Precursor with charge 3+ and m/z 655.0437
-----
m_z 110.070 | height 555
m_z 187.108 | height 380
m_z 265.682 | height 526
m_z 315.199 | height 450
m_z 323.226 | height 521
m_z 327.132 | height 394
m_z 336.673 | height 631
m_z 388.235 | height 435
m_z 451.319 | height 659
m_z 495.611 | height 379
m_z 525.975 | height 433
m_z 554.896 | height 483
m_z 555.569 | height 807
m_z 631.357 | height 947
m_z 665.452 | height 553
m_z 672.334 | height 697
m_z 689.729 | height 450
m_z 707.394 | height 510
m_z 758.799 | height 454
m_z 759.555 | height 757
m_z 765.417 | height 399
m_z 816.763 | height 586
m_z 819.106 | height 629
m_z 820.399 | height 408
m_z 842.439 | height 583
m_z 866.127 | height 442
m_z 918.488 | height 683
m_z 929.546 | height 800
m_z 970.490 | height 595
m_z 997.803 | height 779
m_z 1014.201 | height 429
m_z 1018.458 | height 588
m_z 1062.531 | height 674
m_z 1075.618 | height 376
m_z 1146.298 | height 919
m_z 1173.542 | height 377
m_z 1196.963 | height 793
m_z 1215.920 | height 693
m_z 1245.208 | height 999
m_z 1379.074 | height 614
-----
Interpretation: (tmtpro)-YGM(ox)VAQVTQTLK(tmtpro), 90%
PTMs: a TMTpro tag on the N-terminus, oxidation on M3 and a TMTpro tag on K12
Formula: C75[13C]14H149N17[15N]4O25S
Theoretical neutral mass: 1962.1105 Da
Matched intensity: 13%
Bonds covered: 5 of 11
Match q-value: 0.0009
Source protein: Apolipoprotein B-100 (APOB, P04114)
Location: 276-287
Protein's organism: Homo sapiens
What each peak is: 672.334 (b3+) | 451.319 (y1+) | 970.490 (b6+) | 842.439 (b5+) | 665.452 (y3+)

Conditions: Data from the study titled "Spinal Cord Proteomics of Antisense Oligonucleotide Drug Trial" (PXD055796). Material from Homo sapiens was analysed. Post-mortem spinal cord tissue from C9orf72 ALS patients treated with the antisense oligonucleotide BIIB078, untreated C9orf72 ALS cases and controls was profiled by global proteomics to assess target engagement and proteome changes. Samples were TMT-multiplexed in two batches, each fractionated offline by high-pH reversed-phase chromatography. Experimental condition: run type: fraction series; material: spinal cord tissue; extract: high-pH reversed-phase peptide fraction; fraction: 25. The proteins had been digested by trypsin. Spectra were recorded on Orbitrap Astral using HCD fragmentation.